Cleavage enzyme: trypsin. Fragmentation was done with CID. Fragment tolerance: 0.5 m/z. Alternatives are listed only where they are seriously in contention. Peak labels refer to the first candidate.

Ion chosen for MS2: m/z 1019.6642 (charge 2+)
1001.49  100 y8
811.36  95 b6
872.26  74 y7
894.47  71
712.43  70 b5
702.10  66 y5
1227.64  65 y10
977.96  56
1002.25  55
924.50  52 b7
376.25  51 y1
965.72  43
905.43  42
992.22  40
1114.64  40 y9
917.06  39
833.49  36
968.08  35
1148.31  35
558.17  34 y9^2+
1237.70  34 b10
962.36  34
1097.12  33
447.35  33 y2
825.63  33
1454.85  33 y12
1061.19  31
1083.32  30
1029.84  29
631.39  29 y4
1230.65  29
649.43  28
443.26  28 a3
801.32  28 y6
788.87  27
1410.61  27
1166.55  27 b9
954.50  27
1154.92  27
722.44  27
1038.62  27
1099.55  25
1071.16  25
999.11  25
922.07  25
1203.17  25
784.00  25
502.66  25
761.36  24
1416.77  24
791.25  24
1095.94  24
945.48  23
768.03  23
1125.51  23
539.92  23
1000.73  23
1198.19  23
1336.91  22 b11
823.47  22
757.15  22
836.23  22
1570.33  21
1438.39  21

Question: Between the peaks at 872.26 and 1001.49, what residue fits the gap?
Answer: A difference of 129.23 is observed; it matches glutamate (E), residue mass 129.04.

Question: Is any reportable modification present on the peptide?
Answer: Yes, it has a TMT 6/10/11-plex tag on the N-terminus and a TMT 6/10/11-plex tag on K16.

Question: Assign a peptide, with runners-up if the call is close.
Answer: (tmt)-AGIIQVLLEAVAIAAK(tmt) - probable

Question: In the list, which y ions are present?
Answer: y1, y2, y4, y5, y6, y7, y8, y9, y10 and y12.

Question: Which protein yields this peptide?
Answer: Protein EFR3 homolog A (EFR3A, Q14156), residues 312 to 327.

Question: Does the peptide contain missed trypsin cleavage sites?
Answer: Zero.

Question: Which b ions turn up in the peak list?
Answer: b5, b6, b7, b9, b10 and b11.